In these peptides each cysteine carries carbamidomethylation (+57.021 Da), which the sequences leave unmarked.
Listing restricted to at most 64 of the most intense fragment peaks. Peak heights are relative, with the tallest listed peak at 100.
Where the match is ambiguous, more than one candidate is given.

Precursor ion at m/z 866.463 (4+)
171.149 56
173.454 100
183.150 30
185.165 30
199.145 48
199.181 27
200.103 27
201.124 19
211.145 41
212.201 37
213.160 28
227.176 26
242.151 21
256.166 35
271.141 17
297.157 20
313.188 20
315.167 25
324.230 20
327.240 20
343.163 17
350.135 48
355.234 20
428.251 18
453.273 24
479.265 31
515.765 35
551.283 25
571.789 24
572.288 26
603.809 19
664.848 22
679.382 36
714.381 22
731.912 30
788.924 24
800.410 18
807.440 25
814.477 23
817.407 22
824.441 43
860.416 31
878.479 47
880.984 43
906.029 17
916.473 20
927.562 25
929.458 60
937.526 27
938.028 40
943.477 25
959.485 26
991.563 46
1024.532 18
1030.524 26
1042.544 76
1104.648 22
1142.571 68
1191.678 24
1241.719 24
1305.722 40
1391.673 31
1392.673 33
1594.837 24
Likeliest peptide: VVGVSATGEELYADVVILADGVNSLLAQSLGM(+15.99)KK
Probability: 99%
Not ruled out: n/a
Mods: oxidation on M32
Explained intensity: 55%
Bonds covered: 19 of 33
Protein: FAD dependent oxidoreductase (fixC, D5REM2)
Taxon: Fusobacterium nucleatum
Precursor neutral mass: 3461.823 Da
Residues whose order the peaks leave open: S5-E9, Y12-D14, D20-V22, S29-L30, G31-K34
Fragment annotation: {"y4": 479.265, "y6": 679.382, "y7": 807.440, "y8": 878.479, "y9": 991.563, "y10": 1104.648, "y11": 1191.678, "y12": 1305.722, "y15²⁺": 788.924, "y16²⁺": 824.441, "y17²⁺": 880.984, "y18²⁺": 937.526, "b2": 199.145, "b3": 256.166, "b4": 355.234, "b9": 800.410, "b10": 929.458, "b11": 1042.544, "b14": 1391.673, "y8-CH4SO": 814.477, "y9-CH4SO": 927.562, "y12-CH4SO": 1241.719, "b11-H2O": 1024.532, "a2": 171.149, "a4": 327.240, "int. GVN": 271.141, "int. NSL-H2O": 297.157, "int. LAQ": 313.188, "int. NSL": 315.167, "int. ADGV": 343.163, "int. YAD": 350.135, "int. NSLL": 428.251, "y18²⁺ iso1": 938.028, "b14 iso1": 1392.673}

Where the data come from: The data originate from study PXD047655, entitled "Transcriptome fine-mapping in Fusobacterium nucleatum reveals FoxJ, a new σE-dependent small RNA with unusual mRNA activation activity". The sample was obtained from Fusobacterium nucleatum subsp. nucleatum ATCC 23726. Sample conditions: strain: ATCC 23726; material: cells; genome: NZ_CP028109.1. The proteins had been digested by trypsin. MS2 spectra: HCD, acquired on Orbitrap Fusion.